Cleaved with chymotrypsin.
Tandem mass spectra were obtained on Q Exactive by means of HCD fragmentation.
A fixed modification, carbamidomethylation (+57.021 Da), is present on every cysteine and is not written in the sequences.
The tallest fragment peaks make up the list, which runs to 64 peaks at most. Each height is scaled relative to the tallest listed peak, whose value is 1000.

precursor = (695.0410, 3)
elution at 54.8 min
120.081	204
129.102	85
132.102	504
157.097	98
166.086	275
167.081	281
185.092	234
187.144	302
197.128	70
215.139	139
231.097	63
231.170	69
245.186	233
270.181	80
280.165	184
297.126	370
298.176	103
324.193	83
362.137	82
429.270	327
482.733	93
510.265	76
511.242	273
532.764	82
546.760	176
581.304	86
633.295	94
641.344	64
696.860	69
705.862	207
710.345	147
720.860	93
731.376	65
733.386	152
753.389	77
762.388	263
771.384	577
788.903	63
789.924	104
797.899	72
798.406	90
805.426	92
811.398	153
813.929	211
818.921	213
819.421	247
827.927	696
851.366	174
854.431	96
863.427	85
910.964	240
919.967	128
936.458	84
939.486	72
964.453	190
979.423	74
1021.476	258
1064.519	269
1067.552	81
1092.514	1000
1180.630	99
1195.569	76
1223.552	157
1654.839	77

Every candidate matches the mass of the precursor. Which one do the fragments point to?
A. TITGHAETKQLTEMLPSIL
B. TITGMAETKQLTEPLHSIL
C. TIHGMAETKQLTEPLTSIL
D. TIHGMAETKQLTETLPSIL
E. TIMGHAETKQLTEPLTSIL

The answer is A, TITGHAETKQLTEMLPSIL.

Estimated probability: 0.99
Marked peaks:
| m/z | ion |
|---|---|
| 132.102 | y1 |
| 157.097 | int PS-CO |
| 167.081 | int PS-H2O |
| 185.092 | int PS |
| 187.144 | a2 |
| 197.128 | b2-H2O |
| 215.139 | b2 |
| 231.097 | int ET |
| 245.186 | y2 |
| 298.176 | b3-H2O |
| 362.137 | int TEM |
| 429.270 | y4 |
| 510.265 | b5 |
| 581.304 | b6 |
| 641.344 | b12^2+ |
| 696.860 | b13-H2O^2+ |
| 705.862 | b13^2+ |
| 710.345 | b7 |
| 771.384 | b14^2+ |
| 811.398 | b8 |
| 818.921 | b15-H2O^2+ |
| 819.421 | b15-H2O^2+ isotope |
| 827.927 | b15^2+ |
| 910.964 | b17-H2O^2+ |
| 919.967 | b17^2+ |
| 939.486 | b9 |
| 1067.552 | b10 |
| 1180.630 | b11 |
| 1654.839 | b15 |